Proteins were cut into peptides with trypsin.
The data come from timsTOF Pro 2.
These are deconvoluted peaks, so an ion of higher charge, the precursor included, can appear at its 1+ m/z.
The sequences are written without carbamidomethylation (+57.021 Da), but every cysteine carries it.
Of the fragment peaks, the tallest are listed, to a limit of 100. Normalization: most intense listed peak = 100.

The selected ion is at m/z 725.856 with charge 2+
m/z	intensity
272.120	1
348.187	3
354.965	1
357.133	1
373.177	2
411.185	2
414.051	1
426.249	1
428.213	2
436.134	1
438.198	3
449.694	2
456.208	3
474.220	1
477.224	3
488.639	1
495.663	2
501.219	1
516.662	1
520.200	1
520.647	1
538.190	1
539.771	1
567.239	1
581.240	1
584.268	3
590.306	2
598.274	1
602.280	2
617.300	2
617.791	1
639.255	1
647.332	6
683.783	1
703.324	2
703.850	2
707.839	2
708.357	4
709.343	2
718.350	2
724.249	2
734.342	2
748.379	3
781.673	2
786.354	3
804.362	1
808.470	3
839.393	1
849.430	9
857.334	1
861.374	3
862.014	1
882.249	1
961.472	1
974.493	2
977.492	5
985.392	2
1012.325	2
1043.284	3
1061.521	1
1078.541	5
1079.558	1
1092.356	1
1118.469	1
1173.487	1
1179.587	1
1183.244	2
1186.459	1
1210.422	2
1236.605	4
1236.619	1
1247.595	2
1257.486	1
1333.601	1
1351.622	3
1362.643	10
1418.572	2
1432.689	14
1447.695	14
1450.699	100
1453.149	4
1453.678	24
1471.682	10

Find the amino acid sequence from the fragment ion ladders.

The precursor, m/z 725.856 with charge state 2+, has neutral mass 1449.697 Da.

Start at 19.018 (water plus a proton) and follow the y series from the C-terminus:
y(n) 348.187: +329.169 = a stretch that the mass alone does not identify
y(n) 477.224: +129.037 = E
y(n) 590.306: +113.082 = L/I
y(n) 647.332: +57.026 = G
y(n) 748.379: +101.047 = T
y(n) 849.430: +101.051 = T
y(n) 977.492: +128.062 = Q
y(n) 1078.541: +101.049 = T
y(n) 1179.587: +101.046 = T
y(n) 1236.605: +57.018 = G
y(n) 1351.622: +115.017 = D
From the end of the y ladder to the whole peptide (MH+): 99.08 = V

b series from the N-terminal end, starting value H+ (1.007):
b(n) 272.120: +271.113 = possibly D + R
b(n) 373.177: +101.057 = T
b(n) 474.220: +101.043 = T
b(n) 602.280: +128.060 = Q
b(n) 703.324: +101.044 = T
b(n) 804.362: +101.038 = T

These steps get as far as VDGTTQTTGLE<gap 329.169>, leaving the gaps open. L stands for leucine or isoleucine, which have the same mass.

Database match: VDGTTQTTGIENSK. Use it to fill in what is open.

NSK weighs 329.170, for the gap of 329.169.
Its calculated mass is 1449.695 Da, and the precursor gives 1449.697.

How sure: very high
Annotated peaks:
p 1450.699
y8 849.430
y6 647.332
y9 977.492
y10 1078.541
y12 1236.605
y4 477.224
y3 348.187
y7 748.379
b6-H2O 584.268
b8-H2O 786.354
b5-H2O 456.208
y13 1351.622
b7 703.324
y5 590.306
b6 602.280
b4 373.177
b10 974.493
b5 474.220
y10++ 539.771
b3 272.120
y11 1179.587
y13-H2O 1333.601
y10-NH3 1061.521
b8 804.362